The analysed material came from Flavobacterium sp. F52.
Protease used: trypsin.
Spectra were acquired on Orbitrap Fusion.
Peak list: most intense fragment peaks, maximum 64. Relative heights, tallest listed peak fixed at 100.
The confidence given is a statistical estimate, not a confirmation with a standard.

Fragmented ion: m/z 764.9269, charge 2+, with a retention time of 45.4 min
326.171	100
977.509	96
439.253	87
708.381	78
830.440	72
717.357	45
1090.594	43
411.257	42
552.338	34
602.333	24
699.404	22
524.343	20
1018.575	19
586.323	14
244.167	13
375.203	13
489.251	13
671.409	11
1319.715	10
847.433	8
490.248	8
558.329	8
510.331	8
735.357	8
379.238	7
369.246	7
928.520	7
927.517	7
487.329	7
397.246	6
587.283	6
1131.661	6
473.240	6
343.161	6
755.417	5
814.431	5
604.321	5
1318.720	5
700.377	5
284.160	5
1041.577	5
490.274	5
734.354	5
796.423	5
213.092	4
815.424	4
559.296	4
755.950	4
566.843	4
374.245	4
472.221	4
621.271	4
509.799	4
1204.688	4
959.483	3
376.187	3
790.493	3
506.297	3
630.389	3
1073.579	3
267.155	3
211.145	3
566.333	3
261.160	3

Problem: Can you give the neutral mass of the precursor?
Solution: M = (m/z − 1.00728) × 2 = 1527.839 Da.

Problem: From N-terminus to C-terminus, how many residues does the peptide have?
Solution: 13 residues in total.

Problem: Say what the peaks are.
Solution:
211.15	b2
244.17	y2
261.16	internal LF
326.17	b3
343.16	internal DLN
374.25	internal ILF
375.20	y3
376.19	internal FLD
411.26	a4
439.25	b4
472.22	y4-NH3
487.33	internal ILFL
489.25	y4
524.34	a5
552.34	b5
586.32	internal PDILF
602.33	y5
671.41	a6
699.40	b6
708.38	y12++
717.36	y6
830.44	y7
927.52	b8
928.52	b8 13C
959.48	y8-H2O
977.51	y8
1073.58	y9-NH3
1090.59	y9
1318.72	y11

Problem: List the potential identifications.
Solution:
1. LPDILFLDLNMPK	confident

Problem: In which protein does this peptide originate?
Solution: Response regulator rcp1 (rcp1_1, A0AAC9CXH5, Flavobacterium anhuiense), residues 54 to 66; it is shared, with other genes numbering 1.

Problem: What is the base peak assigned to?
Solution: Ion b3 is the peak at m/z 326.171: the first 3 residues (LPD), charge 1+.